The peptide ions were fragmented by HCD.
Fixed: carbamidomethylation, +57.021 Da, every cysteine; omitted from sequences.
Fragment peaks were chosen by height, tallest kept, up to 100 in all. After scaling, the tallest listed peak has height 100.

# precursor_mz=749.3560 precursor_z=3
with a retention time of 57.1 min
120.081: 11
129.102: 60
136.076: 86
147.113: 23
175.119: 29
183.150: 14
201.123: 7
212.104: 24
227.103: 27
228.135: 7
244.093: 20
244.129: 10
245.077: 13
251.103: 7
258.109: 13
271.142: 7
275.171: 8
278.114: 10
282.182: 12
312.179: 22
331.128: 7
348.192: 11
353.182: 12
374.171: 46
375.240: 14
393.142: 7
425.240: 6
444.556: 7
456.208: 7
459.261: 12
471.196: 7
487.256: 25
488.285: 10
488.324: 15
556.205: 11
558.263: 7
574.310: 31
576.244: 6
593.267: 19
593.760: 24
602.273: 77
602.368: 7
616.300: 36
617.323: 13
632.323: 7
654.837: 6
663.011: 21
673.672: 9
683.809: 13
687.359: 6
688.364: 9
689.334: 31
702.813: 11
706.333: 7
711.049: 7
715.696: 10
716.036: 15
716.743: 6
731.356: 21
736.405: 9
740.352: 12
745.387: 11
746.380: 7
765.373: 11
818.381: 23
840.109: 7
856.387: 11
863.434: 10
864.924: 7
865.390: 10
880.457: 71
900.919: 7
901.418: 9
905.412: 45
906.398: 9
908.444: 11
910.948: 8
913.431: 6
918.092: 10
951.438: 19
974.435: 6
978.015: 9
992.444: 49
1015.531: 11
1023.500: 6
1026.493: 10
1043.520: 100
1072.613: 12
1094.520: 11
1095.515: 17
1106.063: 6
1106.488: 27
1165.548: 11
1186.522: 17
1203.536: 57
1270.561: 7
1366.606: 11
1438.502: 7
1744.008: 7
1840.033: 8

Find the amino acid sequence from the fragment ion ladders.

The precursor ion at m/z 749.3560 carries charge 3+, so its neutral mass is 2245.046 Da.

Series: y; read from: C-terminus; start: water plus a proton (19.018):
y1 175.119: +156.101 = R
y2 312.179: +137.060 = H
y4 574.310: +262.131 = a gap (could be V + Y, in either order)
y5 689.334: +115.024 = D
y6 818.381: +129.047 = E
y7 905.412: +87.031 = S
y8 992.444: +87.032 = S
y9 1106.488: +114.044 = N
y10 1203.536: +97.048 = P
y11 1366.606: +163.070 = Y
Step from the last y ion to MH+: 879.45 = a gap (residues unknown)

From the N-terminus, the b series, with one proton (1.007) as its origin:
b(n) 375.240: +374.233 = a gap (residues unknown)
b(n) 488.324: +113.084 = L/I
b(n) 602.368: +114.044 = N
b(n) 880.457: +278.089 = a gap (could be D + Y, or F + M, or M + M(+15.99), in either order)
b(n) 1043.520: +163.063 = Y

These singly charged ions give only part of the sequence: [gap 374.233]LN[gap 278.089]YPNSSED[gap 262.131]HR. Mass does not tell L from I, so L stands for either.

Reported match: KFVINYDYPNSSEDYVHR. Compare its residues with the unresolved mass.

The gap of 374.233 is KFV, calculated 374.232.
The gap of 278.089 is YD, calculated 278.090.
The gap of 262.131 is YV, calculated 262.132.
Total: 2245.044 Da calculated, 2245.046 Da from the precursor.

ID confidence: 99%
Explained peaks: 120.08 = Imm-F, 136.08 = Imm-Y, 175.12 = y1, 212.10 = internal-PN, 228.14 = internal-IN, 245.08 = internal-ED, 278.11 = internal-NY, 312.18 = y2, 375.24 = b3, 393.14 = internal-NYD, 488.32 = b4, 556.21 = internal-NYDY, 574.31 = y4, 593.27 = y10-18^2+, 593.76 = y10-17^2+, 602.27 = y10^2+, 602.37 = b5, 683.81 = y11^2+, 689.33 = y5, 706.33 = b12-17^2+, 818.38 = y6, 863.43 = b7-17, 880.46 = b7, 905.41 = y7, 974.44 = y8-18, 992.44 = y8, 1015.53 = a8, 1026.49 = b8-17, 1043.52 = b8, 1106.49 = y9, 1186.52 = y10-17, 1203.54 = y10, 1366.61 = y11